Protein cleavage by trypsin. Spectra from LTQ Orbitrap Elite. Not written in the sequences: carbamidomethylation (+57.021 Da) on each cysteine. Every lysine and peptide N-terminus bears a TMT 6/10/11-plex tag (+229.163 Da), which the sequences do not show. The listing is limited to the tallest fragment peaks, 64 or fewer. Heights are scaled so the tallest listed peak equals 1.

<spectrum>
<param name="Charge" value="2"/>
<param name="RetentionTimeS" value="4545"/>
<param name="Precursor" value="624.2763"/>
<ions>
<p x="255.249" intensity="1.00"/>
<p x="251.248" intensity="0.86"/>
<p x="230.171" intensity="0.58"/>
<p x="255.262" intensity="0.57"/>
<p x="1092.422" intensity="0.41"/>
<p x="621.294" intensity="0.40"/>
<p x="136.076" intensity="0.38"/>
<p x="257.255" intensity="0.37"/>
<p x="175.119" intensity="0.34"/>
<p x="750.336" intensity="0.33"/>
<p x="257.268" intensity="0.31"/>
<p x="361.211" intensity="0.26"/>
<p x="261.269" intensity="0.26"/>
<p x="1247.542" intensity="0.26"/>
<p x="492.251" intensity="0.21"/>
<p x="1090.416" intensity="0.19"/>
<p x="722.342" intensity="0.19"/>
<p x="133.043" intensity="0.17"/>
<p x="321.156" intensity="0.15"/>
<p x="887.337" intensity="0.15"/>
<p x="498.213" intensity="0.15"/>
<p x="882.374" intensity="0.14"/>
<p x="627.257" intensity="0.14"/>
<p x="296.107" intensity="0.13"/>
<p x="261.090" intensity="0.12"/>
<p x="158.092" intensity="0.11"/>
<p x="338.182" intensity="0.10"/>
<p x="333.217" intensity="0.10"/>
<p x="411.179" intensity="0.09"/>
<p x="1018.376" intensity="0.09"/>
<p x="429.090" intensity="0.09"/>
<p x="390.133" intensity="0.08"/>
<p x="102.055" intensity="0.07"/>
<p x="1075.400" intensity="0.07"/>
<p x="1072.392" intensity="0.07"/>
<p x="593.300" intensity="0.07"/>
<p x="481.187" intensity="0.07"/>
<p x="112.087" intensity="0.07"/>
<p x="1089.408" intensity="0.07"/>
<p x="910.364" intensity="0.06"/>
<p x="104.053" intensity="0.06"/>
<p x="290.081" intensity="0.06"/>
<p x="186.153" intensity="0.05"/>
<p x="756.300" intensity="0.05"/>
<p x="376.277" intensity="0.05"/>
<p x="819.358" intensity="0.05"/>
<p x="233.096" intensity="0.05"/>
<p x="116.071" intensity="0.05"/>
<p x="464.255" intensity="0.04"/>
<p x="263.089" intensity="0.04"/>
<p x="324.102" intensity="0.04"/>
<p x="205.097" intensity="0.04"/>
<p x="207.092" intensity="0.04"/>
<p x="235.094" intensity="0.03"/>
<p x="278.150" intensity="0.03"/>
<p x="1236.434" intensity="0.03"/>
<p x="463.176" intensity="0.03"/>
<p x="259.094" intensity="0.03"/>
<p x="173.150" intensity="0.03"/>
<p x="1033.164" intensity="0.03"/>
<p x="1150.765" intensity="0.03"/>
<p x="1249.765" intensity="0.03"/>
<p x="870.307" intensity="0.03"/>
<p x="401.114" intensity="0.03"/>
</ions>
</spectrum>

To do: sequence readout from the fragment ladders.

The precursor at m/z 624.2763, charge 2+, has a neutral mass of 1246.538 Da.

y ladder from the C-terminus, baseline water + proton = 19.018:
y1 175.119: +156.101 = R
y2 338.182: +163.063 = Y
y3 498.213: +160.031 = C(+57.02)
y4 627.257: +129.044 = E
y5 756.300: +129.043 = E
y6 887.337: +131.037 = M
The gap from the last y ion to the whole peptide (MH+) is 360.21, which corresponds to M with the terminal +229.16

b series, read from the N-terminus, beginning at a proton (1.007):
b1 361.211: +360.204 = M with the terminal +229.16
b2 492.251: +131.040 = M
b3 621.294: +129.043 = E
b4 750.336: +129.042 = E
b5 910.364: +160.028 = C(+57.02)
Gap between the last b ion and the whole peptide (MH+, less water): 319.17 = a gap consistent with R + Y

The peptide in the match is MMEECYR, at 1246.535 Da by calculation.

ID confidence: near certain, 99%
Fragment matches: 230.171: intact tag, 621.294: b3, 136.076: imm. Y, 175.119: y1, 750.336: b4, 361.211: b1, 1247.542: p, 492.251: b2, 722.342: a4, 133.043: imm. C(cam), 321.156: y2-NH3, 887.337: y6, 498.213: y3, 882.374: a5, 627.257: y4, 158.092: y1-NH3, 338.182: y2, 333.217: a1, 390.133: int MEE, 102.055: imm. E, 593.300: a3, 481.187: y3-NH3, 112.087: imm. R-NH3, 910.364: b5, 104.053: imm. M, 756.300: y5, 464.255: a2, 870.307: y6-NH3